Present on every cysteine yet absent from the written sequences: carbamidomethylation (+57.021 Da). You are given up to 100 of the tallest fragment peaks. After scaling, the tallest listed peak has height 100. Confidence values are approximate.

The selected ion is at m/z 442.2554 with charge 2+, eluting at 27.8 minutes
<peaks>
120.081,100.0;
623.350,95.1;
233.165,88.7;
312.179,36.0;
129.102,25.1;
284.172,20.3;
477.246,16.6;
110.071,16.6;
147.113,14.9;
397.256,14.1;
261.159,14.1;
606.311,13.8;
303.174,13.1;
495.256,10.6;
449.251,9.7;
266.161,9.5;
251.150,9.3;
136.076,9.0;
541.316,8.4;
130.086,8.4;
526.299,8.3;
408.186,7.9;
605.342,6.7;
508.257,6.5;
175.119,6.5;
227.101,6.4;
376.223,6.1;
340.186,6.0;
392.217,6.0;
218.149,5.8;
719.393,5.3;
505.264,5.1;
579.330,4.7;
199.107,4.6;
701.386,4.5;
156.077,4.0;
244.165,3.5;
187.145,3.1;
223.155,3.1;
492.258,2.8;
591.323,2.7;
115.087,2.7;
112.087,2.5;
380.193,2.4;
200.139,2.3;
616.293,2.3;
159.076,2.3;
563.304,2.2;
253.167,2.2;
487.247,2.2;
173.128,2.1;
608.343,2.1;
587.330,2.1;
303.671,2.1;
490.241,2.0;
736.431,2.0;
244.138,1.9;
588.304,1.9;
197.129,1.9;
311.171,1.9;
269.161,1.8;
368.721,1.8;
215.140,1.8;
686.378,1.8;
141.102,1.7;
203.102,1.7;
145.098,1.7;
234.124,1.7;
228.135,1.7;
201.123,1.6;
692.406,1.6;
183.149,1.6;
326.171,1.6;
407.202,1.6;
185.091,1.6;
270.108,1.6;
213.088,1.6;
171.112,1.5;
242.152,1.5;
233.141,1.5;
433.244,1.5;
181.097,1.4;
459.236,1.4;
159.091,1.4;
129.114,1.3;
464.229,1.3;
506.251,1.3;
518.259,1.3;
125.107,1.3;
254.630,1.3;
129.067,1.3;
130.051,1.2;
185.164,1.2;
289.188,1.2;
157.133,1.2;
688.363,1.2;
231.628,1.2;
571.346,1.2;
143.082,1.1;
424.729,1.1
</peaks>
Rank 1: FLPELHK, probability 99%
PTMs: none
Elemental formula: C43H66N10O10
Calculated monoisotopic mass: 882.4963 Da
Precursor error: -0.1 ppm
Matched intensity: 71%
Bonds covered: 6 of 6
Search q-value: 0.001
Protein: Long-chain fatty acid transport protein 4 (Slc27a4, Q91VE0)
Protein positions: 584-590
Organism: Mus musculus
Stretches of unproven order: none
Fragment annotation:
110.071 → imm H
120.081 → imm F
129.102 → y1-18
130.086 → y1-17
147.113 → y1
199.107 → internal PE-28
223.155 → internal LH-28
227.101 → internal PE
233.165 → a2
251.150 → internal LH
261.159 → b2
266.161 → y2-18
284.172 → y2
303.174 → y5-18^2+
312.179 → y5^2+
340.186 → internal LPE
368.721 → y6^2+
380.193 → internal ELH
397.256 → y3
477.246 → internal PELH
526.299 → y4
605.342 → y5-18
623.350 → y5
719.393 → b6-18
736.431 → y6

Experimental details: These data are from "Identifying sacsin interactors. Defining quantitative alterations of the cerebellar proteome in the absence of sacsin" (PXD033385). Organisms in this study: Homo sapiens and Mus musculus. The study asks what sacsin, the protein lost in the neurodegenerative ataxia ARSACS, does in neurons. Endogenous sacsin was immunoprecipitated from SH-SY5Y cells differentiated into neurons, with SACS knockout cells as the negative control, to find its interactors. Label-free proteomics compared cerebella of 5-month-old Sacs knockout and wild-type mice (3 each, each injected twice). Conditions of this sample: strain: C57BL/6; material: cerebellum; genotype: wild type; extract: whole tissue lysate (8 M urea); method: Orbitrap Exploris 480. The sample was digested using trypsin. Tandem mass spectra were obtained by HCD.